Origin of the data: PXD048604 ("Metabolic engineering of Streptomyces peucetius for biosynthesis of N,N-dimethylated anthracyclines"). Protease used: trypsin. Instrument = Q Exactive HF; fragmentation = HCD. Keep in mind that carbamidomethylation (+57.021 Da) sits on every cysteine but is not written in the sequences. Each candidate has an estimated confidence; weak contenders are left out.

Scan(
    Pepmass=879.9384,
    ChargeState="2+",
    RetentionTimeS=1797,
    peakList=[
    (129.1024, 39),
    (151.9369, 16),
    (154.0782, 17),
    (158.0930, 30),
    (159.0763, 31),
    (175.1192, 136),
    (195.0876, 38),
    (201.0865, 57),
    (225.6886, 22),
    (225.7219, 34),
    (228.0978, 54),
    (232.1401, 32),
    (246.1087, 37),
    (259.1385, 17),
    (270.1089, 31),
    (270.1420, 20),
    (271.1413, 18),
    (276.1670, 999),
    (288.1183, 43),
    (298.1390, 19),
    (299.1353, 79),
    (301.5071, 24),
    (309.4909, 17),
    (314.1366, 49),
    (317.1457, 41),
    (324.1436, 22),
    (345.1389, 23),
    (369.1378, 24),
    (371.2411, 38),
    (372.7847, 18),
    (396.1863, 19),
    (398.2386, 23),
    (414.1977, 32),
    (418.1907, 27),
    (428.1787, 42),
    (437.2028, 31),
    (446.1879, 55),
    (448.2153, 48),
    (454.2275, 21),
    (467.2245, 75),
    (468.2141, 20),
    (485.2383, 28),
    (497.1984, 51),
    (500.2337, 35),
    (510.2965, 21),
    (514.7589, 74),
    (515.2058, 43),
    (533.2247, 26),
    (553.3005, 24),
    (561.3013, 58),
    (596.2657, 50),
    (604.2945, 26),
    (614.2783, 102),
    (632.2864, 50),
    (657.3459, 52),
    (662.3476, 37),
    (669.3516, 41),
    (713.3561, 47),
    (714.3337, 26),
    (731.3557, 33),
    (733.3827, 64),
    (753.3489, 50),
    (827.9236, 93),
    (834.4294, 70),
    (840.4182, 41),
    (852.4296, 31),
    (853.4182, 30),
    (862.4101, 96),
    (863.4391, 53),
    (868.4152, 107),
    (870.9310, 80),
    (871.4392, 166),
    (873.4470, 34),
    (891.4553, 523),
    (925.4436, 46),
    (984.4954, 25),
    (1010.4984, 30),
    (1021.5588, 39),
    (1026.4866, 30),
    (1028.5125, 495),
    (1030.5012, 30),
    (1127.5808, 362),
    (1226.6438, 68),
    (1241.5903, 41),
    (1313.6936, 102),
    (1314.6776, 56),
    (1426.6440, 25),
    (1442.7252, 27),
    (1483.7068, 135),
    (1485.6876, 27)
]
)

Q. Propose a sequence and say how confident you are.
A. TGSAESVVHGTATLGDTR
Est. probability: 0.99
Next best: none

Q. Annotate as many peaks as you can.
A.
276.1670 → y2
891.4553 → y9
1028.5125 → y10
1127.5808 → y11
175.1192 → y1
1483.7068 → b16
868.4152 → b9
614.2783 → b7-H2O
1313.6936 → y13
870.9310 → prec-H2O++
299.1353 → b4-H2O
514.7589 → y10++
834.4294 → y8
1226.6438 → y12
733.3827 → y7
561.3013 → y5
201.0865 → internal-AE
446.1879 → b5
228.0978 → b3-H2O
657.3459 → y13++
632.2864 → b7
448.2153 → y4
925.4436 → b10
515.2058 → b6-H2O
288.1183 → internal-SAE
428.1787 → b5-H2O
840.4182 → a9
317.1457 → b4
195.0876 → internal-HG
246.1087 → b3
662.3476 → y6
873.4470 → y9-H2O
731.3557 → b8
270.1089 → internal-SAE-H2O
159.0763 → b2
158.0930 → y1-NH3
1010.4984 → y10-H2O
1026.4866 → b11
418.1907 → a5
1442.7252 → y14
533.2247 → b6
604.2945 → a7
345.1389 → internal-GSAE
259.1385 → y2-NH3

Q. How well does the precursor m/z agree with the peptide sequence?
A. Compared with the calculated m/z (879.9345), the error amounts to +4.5 ppm.

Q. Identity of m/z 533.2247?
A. The ion b6 gives the peak at m/z 533.2247; it corresponds to the first 6 residues (TGSAES), charge 1+.